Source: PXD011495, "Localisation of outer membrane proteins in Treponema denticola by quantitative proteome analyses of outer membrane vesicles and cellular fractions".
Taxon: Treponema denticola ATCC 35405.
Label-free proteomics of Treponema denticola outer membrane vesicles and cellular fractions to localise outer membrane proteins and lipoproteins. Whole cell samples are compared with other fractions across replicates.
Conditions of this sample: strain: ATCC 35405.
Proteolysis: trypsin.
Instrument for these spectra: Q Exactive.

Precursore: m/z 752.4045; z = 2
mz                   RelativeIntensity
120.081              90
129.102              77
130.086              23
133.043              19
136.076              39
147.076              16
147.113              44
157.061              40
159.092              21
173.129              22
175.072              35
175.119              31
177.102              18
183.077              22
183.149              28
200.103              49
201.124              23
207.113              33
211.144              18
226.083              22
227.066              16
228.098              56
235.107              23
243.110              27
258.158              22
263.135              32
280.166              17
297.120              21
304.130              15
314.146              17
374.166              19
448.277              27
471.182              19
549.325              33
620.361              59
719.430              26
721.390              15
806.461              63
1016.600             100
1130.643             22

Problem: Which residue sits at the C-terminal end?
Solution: Lysine [K].

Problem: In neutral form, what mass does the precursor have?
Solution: In daltons, 1502.794, from (m/z − 1.00728) × 2.

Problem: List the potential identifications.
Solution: SSAQNPLSVATSTIK, high

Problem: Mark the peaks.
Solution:
mz,ion
147.11,y1
448.28,y4
549.33,y5
620.36,y6
719.43,y7
806.46,y8
1016.60,y10
1130.64,y11
175.07,b2
374.17,b4
129.10,y1-H2O
130.09,y1-NH3
157.06,b2-H2O
228.10,b3-H2O
471.18,b5-NH3
147.08,a2
173.13,internal-LS-CO
183.15,internal-PL-CO
200.10,internal-AQ
201.12,internal-LS
211.14,internal-PL
243.11,internal-QN
314.15,internal-AQN